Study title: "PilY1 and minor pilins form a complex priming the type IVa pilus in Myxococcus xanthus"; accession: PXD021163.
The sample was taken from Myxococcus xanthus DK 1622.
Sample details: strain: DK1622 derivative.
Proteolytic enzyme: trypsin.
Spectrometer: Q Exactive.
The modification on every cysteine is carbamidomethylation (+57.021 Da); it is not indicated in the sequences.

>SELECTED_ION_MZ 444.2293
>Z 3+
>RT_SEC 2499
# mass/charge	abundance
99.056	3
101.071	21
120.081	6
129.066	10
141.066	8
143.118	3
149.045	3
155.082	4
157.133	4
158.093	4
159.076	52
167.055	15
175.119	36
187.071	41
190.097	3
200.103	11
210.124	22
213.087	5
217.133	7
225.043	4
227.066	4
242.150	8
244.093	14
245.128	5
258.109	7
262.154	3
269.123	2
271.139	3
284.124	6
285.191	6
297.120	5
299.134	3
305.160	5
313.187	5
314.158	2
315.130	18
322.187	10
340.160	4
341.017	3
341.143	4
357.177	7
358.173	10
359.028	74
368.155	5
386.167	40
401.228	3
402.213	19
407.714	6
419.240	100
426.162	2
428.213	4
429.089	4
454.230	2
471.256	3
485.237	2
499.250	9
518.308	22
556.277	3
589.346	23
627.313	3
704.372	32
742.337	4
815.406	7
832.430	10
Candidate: DAAGAIQDAVPFR [99%]
Share of listed intensity explained: 77%
Cleavages seen: 11 of 12
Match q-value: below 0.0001
Source protein: Lipoprotein (MXAN_7199, Q1CWB1)
Peak annotations: 175.12 = y1, 322.19 = y2, 419.24 = y3, 210.12 = y3++, 518.31 = y4, 589.35 = y5, 704.37 = y6, 832.43 = y7, 187.07 = b2, 258.11 = b3, 315.13 = b4, 386.17 = b5, 499.25 = b6, 627.31 = b7, 742.34 = b8, 158.09 = y1-NH3, 305.16 = y2-NH3, 401.23 = y3-H2O, 402.21 = y3-NH3, 815.41 = y7-NH3, 407.71 = y7-H2O++, 297.12 = b4-H2O, 368.16 = b5-H2O, 159.08 = a2, 358.17 = a5, 471.26 = a6, 129.07 = int(AG), 200.10 = int(AAG), 217.13 = int(PF-CO), 242.15 = int(IQ), 244.09 = int(QD), 245.13 = int(PF), 271.14 = int(AAGA), 313.19 = int(AIQ), 357.18 = int(IQD), 428.21 = int(AIQD), 101.07 = imm(Q), 120.08 = imm(F)